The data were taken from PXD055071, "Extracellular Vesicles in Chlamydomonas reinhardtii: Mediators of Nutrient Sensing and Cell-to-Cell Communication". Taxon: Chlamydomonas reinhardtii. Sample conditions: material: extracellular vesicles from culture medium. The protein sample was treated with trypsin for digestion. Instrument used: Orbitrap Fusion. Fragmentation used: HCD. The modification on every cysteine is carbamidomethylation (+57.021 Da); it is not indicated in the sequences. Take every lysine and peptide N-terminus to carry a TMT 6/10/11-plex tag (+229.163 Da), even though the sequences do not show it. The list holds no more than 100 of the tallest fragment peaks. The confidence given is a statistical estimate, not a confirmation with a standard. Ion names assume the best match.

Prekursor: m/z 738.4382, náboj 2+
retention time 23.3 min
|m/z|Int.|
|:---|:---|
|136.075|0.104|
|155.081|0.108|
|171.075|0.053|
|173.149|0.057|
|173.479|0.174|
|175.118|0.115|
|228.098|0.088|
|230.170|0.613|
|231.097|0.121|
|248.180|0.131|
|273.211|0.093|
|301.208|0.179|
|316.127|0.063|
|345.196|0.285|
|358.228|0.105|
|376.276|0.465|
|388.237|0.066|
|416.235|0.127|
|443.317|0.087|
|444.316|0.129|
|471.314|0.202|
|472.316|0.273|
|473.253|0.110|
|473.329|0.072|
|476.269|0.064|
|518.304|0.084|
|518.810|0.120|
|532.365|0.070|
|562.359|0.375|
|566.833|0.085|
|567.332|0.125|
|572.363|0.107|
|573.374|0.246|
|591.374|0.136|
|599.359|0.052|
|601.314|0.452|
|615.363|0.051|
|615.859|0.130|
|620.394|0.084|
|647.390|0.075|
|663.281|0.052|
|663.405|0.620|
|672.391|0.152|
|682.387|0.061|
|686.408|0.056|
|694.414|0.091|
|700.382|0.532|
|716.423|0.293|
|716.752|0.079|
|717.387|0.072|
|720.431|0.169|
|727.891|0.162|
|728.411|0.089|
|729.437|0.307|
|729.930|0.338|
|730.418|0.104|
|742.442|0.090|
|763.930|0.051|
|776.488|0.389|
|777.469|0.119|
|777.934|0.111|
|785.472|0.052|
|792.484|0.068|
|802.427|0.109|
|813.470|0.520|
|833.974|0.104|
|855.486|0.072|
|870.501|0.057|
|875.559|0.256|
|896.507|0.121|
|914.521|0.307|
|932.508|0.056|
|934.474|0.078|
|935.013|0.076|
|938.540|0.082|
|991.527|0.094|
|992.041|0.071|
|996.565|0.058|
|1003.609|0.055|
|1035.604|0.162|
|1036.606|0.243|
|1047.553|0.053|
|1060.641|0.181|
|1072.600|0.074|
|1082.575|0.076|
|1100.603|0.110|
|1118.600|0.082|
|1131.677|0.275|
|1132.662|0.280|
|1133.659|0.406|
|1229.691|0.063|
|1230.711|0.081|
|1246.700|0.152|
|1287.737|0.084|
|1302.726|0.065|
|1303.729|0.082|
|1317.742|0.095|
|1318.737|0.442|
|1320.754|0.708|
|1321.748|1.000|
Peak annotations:
y1 +K: 376.28
y2 +W: 562.36
y3 +T: 663.41
y4 +I: 776.49
y5 +V: 875.56
y6 +Q: 1003.61
y7 +G: 1060.64
y8 +A: 1131.68
b1 +D: 345.20
b2 +A: 416.24
b3 +G: 473.25
b4 +Q: 601.31
b5 +V: 700.38
b6 +I: 813.47
b7 +T: 914.52
b8 +W: 1100.60
b7-H2O: 896.51
b8-H2O: 1082.58
a2: 388.24
a5: 672.39
a6: 785.47
a8: 1072.60
precursor-H2O++: 729.44
precursor-NH3++: 729.93
whole tag: 230.17
ID: DAGQVITWK
Conf.: secure
Precursor error: +4.7 ppm; Bond coverage: 8 of 8; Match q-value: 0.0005; Source protein: Ion transport domain-containing protein (CHLRE_09g390578v5, A0A2K3DE40)